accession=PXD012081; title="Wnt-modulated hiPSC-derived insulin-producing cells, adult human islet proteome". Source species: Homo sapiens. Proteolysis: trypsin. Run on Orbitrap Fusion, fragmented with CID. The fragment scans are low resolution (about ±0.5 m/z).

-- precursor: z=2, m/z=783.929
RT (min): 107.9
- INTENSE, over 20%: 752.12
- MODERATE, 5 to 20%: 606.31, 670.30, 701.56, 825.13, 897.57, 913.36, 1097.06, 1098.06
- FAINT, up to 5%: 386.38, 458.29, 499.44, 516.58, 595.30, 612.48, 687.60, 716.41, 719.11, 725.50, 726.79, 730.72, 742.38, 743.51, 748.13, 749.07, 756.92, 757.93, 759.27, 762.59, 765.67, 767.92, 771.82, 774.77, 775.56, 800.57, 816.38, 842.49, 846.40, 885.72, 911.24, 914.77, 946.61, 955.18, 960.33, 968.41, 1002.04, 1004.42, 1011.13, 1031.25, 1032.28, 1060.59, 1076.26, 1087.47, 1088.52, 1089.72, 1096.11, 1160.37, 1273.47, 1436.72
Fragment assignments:
| m/z | ion |
|---|---|
| 897.57 | b7 |
| 670.30 | y5 |
| 725.50 | b5 |
| 612.48 | b4 |
| 842.49 | y7 |
| 499.44 | b3 |
Possible peptides: {"[+229.1629]-GVLLLGDAYNM[+15.9949]R": "very likely"}
Modified residues: a TMT 6/10/11-plex tag on the N-terminus and oxidation on M11; Share of listed intensity explained: 12%; Backbone bonds with an ion: 4 of 11; Protein's organism: Homo sapiens; Measured neutral mass: 1565.843 Da; Order not fixed by the main ion series: G1-L3, G6-D7, A8-R12